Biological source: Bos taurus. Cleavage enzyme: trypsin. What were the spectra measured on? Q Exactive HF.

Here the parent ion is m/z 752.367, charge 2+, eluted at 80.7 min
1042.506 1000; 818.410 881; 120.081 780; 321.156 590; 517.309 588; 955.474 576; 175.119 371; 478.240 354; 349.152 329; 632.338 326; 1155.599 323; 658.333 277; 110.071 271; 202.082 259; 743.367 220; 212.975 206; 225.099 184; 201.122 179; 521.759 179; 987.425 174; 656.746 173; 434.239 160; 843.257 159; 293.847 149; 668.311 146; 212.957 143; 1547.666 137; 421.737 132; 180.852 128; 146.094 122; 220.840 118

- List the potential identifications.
  1. SGGFLSHWDQLTR - secure

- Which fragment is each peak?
  imm(H) 110.071 | imm(F) 120.081 | y1 175.119 | internal LS 201.122 | b3 202.082 | internal SH 225.099 | a4 321.156 | b4 349.152 | y7²⁺ 478.240 | y4 517.309 | y8²⁺ 521.759 | y5 632.338 | b7-H2O 668.311 | prec-H2O²⁺ 743.367 | y6 818.410 | y7 955.474 | b9 987.425 | y8 1042.506 | y9 1155.599

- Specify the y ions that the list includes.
  y1, y4, y5, y6, y7, y8 and y9.